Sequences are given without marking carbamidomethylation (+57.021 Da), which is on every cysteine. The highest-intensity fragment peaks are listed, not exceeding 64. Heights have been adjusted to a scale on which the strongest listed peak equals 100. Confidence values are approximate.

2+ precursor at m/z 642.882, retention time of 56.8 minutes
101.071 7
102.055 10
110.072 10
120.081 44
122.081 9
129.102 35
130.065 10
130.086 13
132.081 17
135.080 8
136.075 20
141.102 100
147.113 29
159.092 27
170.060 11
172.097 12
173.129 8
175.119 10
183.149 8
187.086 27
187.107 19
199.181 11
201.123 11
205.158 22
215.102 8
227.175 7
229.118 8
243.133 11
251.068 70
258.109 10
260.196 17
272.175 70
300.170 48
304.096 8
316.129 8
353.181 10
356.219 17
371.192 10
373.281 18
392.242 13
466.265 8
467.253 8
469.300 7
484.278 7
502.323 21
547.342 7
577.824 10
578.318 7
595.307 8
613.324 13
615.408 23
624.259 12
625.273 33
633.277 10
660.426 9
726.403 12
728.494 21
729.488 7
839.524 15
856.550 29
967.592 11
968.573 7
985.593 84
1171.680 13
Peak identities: y(8) at 985.593, a(2) at 272.175, b(2) at 300.170, y(1)-H2O at 129.102, y(1) at 147.113, y(7) at 856.550, W immonium at 159.092, y(5) at 615.408, y(6) at 728.494, y(4) at 502.323, y(3) at 373.281, internal-LLE at 356.219, y(2) at 260.196, y(7)-NH3 at 839.524, y(1)-NH3 at 130.086, y(9) at 1171.680, internal-EQL-H2O at 353.181, internal-EQL at 371.192, y(9)-NH3++ at 577.824, E immonium at 102.055, y(8)-NH3 at 968.573, internal-EQLL at 484.278, internal-LLEL at 469.300, Q immonium at 101.071
Sequence: LWEQLLELLK [confident]
Mods: none | Matched intensity: 46% | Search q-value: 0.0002 | Observed mass: 1283.749 Da

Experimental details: Sample: Pocillopora acuta. Pools of 10 larvae extracted with TFA and neutralised with Tris, reduced (TCEP), alkylated (chloroacetamide), trypsin-digested and C18-desalted. NanoLC on CSH C18 with a 45 min gradient, Q Exactive HF, positive ESI, Top20 DDA. Experimental condition: material: whole larvae (pool of 10); time: planula larva. Digest: trypsin. Mass spectrometer Q Exactive HF, fragmentation HCD.